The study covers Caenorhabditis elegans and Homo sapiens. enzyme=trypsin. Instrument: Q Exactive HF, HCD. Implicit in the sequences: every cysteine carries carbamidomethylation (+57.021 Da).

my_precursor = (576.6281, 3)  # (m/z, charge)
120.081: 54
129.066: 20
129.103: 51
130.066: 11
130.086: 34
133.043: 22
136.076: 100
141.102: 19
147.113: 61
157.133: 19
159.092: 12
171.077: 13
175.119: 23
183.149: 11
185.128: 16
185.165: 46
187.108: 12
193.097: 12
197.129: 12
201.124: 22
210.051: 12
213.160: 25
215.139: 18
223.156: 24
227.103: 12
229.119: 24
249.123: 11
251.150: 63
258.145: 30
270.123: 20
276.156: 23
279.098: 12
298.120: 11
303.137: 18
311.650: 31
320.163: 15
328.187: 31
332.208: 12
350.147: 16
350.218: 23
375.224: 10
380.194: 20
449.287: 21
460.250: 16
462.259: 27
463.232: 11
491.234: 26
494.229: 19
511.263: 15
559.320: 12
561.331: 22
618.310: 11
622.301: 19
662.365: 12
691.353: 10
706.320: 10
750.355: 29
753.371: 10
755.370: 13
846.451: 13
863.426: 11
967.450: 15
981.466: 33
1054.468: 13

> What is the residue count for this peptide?
16 residues long.

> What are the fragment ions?
129.10 is y1-18 | 130.07 is y2-17^2 | 130.09 is y1-17 | 133.04 is imm(C(cam)) | 147.11 is y1 | 223.16 is a2 | 251.15 is b2 | 258.15 is y2-18 | 276.16 is y2 | 328.19 is int DIV | 332.21 is b3-18 | 350.22 is b3 | 375.22 is y3 | 449.29 is b4 | 462.26 is y4 | 561.33 is y5 | 753.37 is b7 | 846.45 is y8 | 1054.47 is b10

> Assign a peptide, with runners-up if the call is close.
HIVVSGCEGDIVSVEK
Confidence: 99%
Further peaks fit a co-eluting peptide: LHENQQIVIDMPEHNVEEK (4+), giving 380.19 is b3 | 618.31 is y5 | 750.36 is b6 | 755.37 is y6 | 981.47 is y8